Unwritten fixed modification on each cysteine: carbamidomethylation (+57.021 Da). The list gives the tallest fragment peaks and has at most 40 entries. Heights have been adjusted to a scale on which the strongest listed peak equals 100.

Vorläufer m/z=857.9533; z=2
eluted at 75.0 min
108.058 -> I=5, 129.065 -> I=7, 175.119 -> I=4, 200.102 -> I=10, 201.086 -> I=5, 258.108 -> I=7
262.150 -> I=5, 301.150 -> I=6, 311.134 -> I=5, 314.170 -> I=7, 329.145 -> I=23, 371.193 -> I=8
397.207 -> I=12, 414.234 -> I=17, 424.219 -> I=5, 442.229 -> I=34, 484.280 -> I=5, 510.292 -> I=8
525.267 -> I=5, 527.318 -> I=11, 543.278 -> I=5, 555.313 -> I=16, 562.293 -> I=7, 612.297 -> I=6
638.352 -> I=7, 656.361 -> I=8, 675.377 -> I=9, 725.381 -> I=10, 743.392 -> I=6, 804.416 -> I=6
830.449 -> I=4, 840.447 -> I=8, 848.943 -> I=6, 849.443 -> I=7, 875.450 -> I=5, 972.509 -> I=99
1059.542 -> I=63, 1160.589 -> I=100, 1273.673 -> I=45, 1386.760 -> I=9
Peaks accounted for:
mz,ion
175.119,y1
262.150,y2
562.293,y5
675.377,y6
804.416,y7
875.450,y8
972.509,y9
1059.542,y10
1160.589,y11
1273.673,y12
1386.760,y13
129.065,b2
200.102,b3
329.145,b4
442.229,b5
555.313,b6
656.361,b7
743.392,b8
840.447,b9
311.134,b4-H2O
424.219,b5-H2O
638.352,b7-H2O
725.381,b8-H2O
301.150,a4
414.234,a5
527.318,a6
848.943,p-H2O 2+
849.443,p-NH3 2+
201.086,AE internal
258.108,GAE internal
314.170,AEL internal
371.193,GAEL internal
612.297,PAELSN internal
Possible identities:
1. AGAELLTSPAELSNVSR | firm
Elemental formula: C72H123N21O27
Intensity explained: 93%
Cleavages seen: 13 of 16
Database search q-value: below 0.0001
Observed mass: 1713.892 Da

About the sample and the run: Proteolysis: trypsin. Instrument used: Orbitrap Exploris 480. Fragmentation used: HCD.